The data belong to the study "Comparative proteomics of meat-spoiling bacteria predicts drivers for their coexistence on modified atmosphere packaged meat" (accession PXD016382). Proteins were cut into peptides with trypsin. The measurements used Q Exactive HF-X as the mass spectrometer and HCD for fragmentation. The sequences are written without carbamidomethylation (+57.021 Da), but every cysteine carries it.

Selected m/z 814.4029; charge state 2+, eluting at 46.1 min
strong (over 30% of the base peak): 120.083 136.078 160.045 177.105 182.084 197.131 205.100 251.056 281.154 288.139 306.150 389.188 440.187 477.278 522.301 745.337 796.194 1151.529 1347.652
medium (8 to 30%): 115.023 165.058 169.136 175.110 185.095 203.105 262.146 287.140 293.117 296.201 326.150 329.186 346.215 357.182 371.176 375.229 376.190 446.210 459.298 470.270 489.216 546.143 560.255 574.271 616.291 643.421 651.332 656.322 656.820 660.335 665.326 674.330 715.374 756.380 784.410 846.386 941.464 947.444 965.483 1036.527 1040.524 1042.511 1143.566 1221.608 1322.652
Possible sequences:
* GFTTGQAYSHTPVVY	0.99
Modified residues: none | Calculated mass: 1626.7678 Da | Share of listed intensity explained: 56% | Bond coverage: 8 of 14 | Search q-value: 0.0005 | Protein's organism: Brochothrix thermosphacta | Order not fixed by the main ion series: G1-F2, G5-Q6, Y8-T11, P12-V13
Fragment matches: 182.08 = y1, 281.15 = y2, 477.28 = y4, 965.48 = y8, 1036.53 = y9, 1221.61 = y11, 1322.65 = y12, 205.10 = b2, 306.15 = b3, 1151.53 = b11, 1347.65 = b13, 674.33 = b13++, 784.41 = y7-H2O, 288.14 = b3-H2O, 389.19 = b4-H2O, 446.21 = b5-H2O, 574.27 = b6-H2O, 665.33 = b13-H2O++, 177.11 = a2, 169.14 = int. PV-CO, 175.11 = int. TT-CO, 185.10 = int. TT-H2O, 197.13 = int. PV, 203.11 = int. TT, 287.14 = int. TGQ, 296.20 = int. PVV, 326.15 = int. SHT, 489.22 = int. YSHT, 120.08 = imm. F, 136.08 = imm. Y